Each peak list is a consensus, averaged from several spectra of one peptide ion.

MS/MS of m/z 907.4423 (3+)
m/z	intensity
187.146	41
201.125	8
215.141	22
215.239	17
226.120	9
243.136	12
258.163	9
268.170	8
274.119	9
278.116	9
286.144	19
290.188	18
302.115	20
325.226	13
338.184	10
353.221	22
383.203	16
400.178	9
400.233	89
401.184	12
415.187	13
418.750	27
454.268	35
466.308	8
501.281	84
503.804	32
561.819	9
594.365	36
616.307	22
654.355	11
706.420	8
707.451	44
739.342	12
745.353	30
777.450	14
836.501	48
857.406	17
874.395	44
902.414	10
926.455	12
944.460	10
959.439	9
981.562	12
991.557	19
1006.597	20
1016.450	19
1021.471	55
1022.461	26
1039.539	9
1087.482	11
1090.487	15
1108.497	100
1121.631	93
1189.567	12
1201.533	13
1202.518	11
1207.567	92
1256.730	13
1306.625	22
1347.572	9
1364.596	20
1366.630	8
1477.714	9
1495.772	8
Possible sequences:
  [+100.0160]-M[+15.9949]IVLGALEAVDWVVSFEEDTPQR	75%
  [+100.0160]-MIVLGALEAVDW[+15.9949]VVSFEEDTPQR	15%
Fragment annotation (top candidate):
internal LE-CO	215.141
internal PQ	226.120
internal LE	243.136
internal DW-CO	274.119
internal AVD	286.144
internal DW	302.115
y_3-NH3	383.203
y_3	400.233
internal VDW	401.184
internal EAVD	415.187
y_4	501.281
y_5	616.307
y_6	745.353
y_7	874.395
y_8	1021.471
y_8 isotope	1022.461
y_9-H2O	1090.487
y_9	1108.497
y_10-H2O	1189.567
y_10	1207.567
y_11	1306.625
b_13-H2O	1495.772

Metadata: The biological source of the sample is Escherichia coli. Note that fragmentation was by HCD.